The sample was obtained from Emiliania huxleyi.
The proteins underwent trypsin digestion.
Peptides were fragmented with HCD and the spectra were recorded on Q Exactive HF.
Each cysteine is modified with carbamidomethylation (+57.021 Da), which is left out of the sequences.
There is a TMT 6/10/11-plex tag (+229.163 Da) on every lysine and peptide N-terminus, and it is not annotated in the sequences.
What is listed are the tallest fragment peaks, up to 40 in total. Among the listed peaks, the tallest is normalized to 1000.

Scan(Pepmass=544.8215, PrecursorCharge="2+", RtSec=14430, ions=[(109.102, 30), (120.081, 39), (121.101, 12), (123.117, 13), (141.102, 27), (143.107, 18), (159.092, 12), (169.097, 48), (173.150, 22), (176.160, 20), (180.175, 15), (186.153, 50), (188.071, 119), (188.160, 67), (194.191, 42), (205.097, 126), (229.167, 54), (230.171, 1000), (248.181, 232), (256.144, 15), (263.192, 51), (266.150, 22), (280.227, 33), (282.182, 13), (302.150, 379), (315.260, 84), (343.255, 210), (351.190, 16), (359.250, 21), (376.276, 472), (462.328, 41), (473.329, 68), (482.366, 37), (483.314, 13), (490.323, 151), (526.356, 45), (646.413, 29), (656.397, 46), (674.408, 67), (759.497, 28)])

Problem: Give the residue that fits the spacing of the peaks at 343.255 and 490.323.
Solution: Here the gap is 147.068, a match for phenylalanine (F) with its residue mass of 147.068.

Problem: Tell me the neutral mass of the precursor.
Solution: Multiplying (m/z − 1.00728) by 2 gives a neutral mass of 1087.628 Da.

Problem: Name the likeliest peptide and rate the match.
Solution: LFPSLPW (prob. 0.98)

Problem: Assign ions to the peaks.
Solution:
- y1 +W, 205.097
- y2 +P, 302.150
- b1 +L, 343.255
- b2 +F, 490.323
- b4 +PS, 674.408
- b4-H2O, 656.397
- a1, 315.260
- a2, 462.328
- a4, 646.413
- immonium F, 120.081
- immonium W, 159.092
- tag ion, 230.171

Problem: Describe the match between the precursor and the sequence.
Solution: Theoretical m/z = 544.8207, thus error = +1.4 ppm.

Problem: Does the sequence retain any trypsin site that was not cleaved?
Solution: No, none.

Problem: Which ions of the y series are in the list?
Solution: y1 and y2.